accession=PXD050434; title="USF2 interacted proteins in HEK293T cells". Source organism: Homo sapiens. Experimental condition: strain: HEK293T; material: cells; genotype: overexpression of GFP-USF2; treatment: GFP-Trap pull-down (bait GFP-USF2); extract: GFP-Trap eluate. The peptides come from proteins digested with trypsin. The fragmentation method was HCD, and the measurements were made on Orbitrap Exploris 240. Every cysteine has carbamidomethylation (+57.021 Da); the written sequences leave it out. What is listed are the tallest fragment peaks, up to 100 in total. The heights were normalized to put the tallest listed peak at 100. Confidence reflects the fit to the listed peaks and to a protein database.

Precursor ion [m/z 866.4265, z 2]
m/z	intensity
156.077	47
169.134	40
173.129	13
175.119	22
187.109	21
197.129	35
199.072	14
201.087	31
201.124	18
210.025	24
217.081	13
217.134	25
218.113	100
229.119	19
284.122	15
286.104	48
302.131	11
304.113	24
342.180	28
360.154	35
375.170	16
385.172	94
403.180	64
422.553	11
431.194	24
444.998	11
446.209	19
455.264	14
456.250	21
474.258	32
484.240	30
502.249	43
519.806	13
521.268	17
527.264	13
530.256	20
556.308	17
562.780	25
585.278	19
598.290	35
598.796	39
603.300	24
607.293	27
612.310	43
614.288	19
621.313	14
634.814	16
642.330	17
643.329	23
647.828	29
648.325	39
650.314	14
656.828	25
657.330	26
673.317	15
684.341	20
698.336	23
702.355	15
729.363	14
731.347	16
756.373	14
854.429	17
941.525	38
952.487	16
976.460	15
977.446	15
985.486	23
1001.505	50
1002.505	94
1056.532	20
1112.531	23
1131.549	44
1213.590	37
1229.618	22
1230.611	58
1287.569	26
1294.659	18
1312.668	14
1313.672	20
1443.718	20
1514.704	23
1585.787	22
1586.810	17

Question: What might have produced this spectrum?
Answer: VPFDAATLHTSTAMAAQ - almost certain

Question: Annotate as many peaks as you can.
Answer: a2 169.134, b2 197.129, y2-NH3 201.087, y2 218.113, int. PFD 360.154, int. TAMA 375.170, int. PFDA 431.194, b10^2+ 527.264, b5 530.256, b12-H2O^2+ 612.310, b12^2+ 621.313, b13-H2O^2+ 647.828, b13-H2O^2+ isotope 648.325, b13^2+ 656.828, b13^2+ isotope 657.330, b7-H2O 684.341, b7 702.355, b9 952.487, y11 1131.549, b13-H2O 1294.659, b13 1312.668, b13 isotope 1313.672, b14 1443.718, b15 1514.704, b16 1585.787

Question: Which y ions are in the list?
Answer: y2 and y11.